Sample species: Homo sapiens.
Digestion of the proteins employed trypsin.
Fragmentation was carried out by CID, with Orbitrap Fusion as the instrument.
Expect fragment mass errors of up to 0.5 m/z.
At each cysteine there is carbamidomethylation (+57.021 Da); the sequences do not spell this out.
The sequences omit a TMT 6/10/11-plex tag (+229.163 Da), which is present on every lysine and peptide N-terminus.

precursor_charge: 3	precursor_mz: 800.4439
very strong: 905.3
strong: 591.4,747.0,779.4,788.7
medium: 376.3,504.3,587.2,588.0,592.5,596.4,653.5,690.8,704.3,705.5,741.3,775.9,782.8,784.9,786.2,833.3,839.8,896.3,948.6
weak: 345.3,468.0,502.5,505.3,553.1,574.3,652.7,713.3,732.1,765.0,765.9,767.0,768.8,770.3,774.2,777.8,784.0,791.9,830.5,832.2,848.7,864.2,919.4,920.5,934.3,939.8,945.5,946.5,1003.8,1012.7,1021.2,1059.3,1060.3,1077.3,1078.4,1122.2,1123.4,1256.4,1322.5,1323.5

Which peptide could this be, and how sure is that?
SFQIQTSTSLGTSQISQK [99%]

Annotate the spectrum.
376.3 [y1]; 504.3 [y2]; 505.3 [y2 iso1]; 591.4 [y3]; 690.8 [b11++]; 704.3 [y4]; 732.1 [b12-H2O++]; 741.3 [b12++]; 784.9 [b13++]; 905.3 [b15++]; 948.6 [b16++]; 1003.8 [b17-H2O++]; 1012.7 [b17++]

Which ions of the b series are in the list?
b11, b12, b13, b15, b16 and b17.

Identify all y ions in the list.
y1, y2, y3 and y4.

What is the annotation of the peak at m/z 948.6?
Peak m/z 948.6 -> b16++: the first 16 residues (SFQIQTSTSLGTSQIS), charge 2+.